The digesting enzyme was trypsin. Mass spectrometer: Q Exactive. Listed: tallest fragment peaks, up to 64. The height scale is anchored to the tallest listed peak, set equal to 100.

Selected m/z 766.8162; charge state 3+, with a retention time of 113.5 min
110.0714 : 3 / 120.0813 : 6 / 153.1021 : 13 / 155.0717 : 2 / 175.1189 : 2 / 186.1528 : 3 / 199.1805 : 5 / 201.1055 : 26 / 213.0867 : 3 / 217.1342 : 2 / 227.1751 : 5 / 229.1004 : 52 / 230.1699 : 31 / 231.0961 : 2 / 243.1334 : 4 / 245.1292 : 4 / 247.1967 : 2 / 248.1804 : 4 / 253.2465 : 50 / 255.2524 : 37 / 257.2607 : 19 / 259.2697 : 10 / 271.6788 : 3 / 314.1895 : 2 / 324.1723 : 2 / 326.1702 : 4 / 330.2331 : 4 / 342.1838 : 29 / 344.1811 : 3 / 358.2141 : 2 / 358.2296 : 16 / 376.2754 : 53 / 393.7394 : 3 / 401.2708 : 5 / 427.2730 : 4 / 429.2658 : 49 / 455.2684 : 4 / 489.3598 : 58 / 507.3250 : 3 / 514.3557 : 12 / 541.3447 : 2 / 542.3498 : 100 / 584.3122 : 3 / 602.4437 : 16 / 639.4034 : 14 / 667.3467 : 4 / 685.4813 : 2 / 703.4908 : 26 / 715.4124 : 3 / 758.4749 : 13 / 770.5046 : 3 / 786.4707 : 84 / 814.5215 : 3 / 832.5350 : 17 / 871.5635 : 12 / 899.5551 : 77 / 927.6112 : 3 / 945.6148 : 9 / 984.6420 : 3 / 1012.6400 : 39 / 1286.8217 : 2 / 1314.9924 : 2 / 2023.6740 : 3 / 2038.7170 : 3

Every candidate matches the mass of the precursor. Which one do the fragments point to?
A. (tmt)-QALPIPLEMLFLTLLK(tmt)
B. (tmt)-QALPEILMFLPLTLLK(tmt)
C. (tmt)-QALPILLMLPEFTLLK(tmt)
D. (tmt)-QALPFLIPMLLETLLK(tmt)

Pick D, (tmt)-QALPFLIPMLLETLLK(tmt). Matching the b and y ions to the spectrum gives 8 for A, 8 for B, 8 for C and 13 for D.

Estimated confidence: 0.99
Explained peaks: 542.3498 [b3], 786.4707 [b5], 899.5551 [b6], 489.3598 [y2], 376.2754 [y1], 229.1004 [int PM], 429.2658 [b2], 1012.6400 [b7], 230.1699 [whole tag], 342.1838 [int IPM], 201.1055 [int PM-CO], 703.4908 [y4], 832.5350 [y5], 358.2296 [b1], 602.4437 [y3], 639.4034 [b4], 758.4749 [a5], 871.5635 [a6], 514.3557 [a3], 945.6148 [y6], 120.0813 [imm F], 199.1805 [int LI-CO], 401.2708 [a2], 227.1751 [int LI], 326.1702 [int LET-H2O], 245.1292 [int PF], 243.1334 [int LE], 330.2331 [a1], 455.2684 [int LIPM], 584.3122 [int PMLLE], 213.0867 [int ET-H2O], 927.6112 [y6-H2O], 814.5215 [y5-H2O], 984.6420 [a7], 344.1811 [int LET], 217.1342 [int PF-CO], 358.2141 [int LPF], 231.0961 [int ET], 685.4813 [y4-H2O]